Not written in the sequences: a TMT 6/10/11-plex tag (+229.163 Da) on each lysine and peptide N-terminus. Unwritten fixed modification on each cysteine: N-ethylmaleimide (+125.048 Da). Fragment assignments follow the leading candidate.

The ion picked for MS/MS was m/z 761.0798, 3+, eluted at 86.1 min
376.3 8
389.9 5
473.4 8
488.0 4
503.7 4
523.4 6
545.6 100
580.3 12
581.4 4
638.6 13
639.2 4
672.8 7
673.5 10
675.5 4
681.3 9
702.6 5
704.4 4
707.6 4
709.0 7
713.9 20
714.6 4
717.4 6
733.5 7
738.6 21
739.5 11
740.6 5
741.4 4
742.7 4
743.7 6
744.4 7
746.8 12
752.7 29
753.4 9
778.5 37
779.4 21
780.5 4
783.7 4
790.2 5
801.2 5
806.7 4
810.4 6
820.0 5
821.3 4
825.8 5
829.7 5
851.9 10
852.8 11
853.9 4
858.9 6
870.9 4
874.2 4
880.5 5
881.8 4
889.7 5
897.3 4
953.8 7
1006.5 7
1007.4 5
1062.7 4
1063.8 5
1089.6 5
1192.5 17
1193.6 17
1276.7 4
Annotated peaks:
376.3  y1
503.7  y6^2+
523.4  y2
545.6  b7^2+
580.3  y3
581.4  y3 iso1
638.6  b8^2+
681.3  y4
752.7  b9^2+
778.5  y5
779.4  y5 iso1
851.9  b11^2+
1006.5  y6
1007.4  y6 iso1
1089.6  b7
1192.5  y7
Sequence: RTIQFVDWCPTGFK
Estimated confidence: near certain, 99%
Runners-up: none close
PTMs: only the fixed ones | Elemental formula: C101[13C]8H163N23[15N]2O26S | Calculated mass: 2280.2131 Da | Mass error: +2.0 ppm | Bonds covered: 7 of 13 | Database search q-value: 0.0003 | Observed mass: 2280.218 Da | Residues whose order the peaks leave open: R1-D7

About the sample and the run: The sample analysed here came from Mus musculus. Enzyme: trypsin. Instrument: LTQ Orbitrap Velos; fragmentation: CID. The fragment scans are low resolution (about ±0.5 m/z).